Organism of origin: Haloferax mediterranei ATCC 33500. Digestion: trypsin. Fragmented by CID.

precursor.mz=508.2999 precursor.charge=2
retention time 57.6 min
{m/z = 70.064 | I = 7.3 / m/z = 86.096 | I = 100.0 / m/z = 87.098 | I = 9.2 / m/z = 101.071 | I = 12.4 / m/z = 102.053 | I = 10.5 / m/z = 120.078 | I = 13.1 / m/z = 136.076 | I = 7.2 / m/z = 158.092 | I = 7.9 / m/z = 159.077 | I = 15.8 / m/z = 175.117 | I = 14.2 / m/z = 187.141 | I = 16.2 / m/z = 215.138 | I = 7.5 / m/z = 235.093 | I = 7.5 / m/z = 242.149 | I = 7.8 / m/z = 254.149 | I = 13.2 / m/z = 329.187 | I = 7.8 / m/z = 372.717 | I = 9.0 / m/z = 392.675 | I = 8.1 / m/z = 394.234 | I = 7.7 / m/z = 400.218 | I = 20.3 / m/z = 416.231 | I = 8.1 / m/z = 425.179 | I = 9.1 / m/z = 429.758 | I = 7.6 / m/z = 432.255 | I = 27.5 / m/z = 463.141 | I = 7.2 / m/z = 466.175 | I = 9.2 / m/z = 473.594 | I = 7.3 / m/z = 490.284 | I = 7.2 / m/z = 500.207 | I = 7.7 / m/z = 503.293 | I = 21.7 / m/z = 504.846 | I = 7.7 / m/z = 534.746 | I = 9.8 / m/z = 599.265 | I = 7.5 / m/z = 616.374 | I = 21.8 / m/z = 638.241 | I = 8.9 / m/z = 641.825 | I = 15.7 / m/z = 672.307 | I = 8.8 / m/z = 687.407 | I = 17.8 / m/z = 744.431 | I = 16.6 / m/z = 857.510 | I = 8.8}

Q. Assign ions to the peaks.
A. y1 175.117, y4 432.255, y5 503.293, y6 616.374, y7 687.407, y8 744.431, y8++ 372.717, y9 857.510, b2 159.077, b4 329.187, b5 400.218, y1-NH3 158.092, b3-H2O 254.149, internal TL-CO 187.141, internal TL 215.138, internal LGA 242.149, L/I immonium 86.096, L/I immonium iso1 87.098

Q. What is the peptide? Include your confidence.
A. GTLGALASGLR
Certainty: 0.99

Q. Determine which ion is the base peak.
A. What appears at m/z 86.096 is L/I immonium, namely the immonium ion of leucine or isoleucine.